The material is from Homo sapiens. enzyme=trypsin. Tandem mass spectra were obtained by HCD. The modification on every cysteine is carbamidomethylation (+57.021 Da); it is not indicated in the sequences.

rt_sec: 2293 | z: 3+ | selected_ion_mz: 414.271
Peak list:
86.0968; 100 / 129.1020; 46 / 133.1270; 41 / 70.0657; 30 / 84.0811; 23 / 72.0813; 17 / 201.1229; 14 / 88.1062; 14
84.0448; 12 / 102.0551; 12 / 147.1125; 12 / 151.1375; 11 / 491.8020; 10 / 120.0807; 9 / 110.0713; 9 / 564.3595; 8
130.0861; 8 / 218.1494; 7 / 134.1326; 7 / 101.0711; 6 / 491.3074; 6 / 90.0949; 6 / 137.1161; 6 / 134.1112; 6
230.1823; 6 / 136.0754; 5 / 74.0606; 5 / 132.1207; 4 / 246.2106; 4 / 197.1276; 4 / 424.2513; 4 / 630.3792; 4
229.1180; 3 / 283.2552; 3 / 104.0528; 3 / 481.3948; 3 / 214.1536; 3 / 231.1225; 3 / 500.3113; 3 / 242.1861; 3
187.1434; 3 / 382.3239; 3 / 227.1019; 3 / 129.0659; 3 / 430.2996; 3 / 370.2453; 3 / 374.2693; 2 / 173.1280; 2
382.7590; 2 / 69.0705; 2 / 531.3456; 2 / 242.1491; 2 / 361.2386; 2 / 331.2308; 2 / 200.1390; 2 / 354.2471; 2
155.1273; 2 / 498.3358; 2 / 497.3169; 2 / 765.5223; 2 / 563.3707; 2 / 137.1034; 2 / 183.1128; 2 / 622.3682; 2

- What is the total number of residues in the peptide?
  11 residues long.

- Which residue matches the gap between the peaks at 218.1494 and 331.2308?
  The gap is 113.0814, which matches leucine or isoleucine (L/I), residue mass 113.0841.

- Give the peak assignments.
  y(1) (147.1125) | y(1)++ (74.0606) | y(2) (218.1494) | y(3) (331.2308) | y(4) (430.2996) | y(6) (630.3792) | y(9)++ (500.3113) | y(10)++ (564.3595) | b(2) (242.1861) | b(3) (370.2453) | y(1)-H2O (129.1020) | y(1)-NH3 (130.0861) | y(2)-H2O (200.1390) | y(2)-NH3 (201.1229) | y(9)-H2O++ (491.3074) | y(9)-NH3++ (491.8020) | int. KQLK (498.3358) | Imm-V (72.0813) | Imm-E-H2O (84.0448) | Imm-K-NH3 (84.0811) | Imm-L/I (86.0968) | Imm-Q (101.0711) | Imm-E (102.0551)

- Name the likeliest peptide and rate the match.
  LKQLKAEVIAK
Conf.: almost certain

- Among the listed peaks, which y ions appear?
  y1, y2, y3, y4, y6, y9 and y10.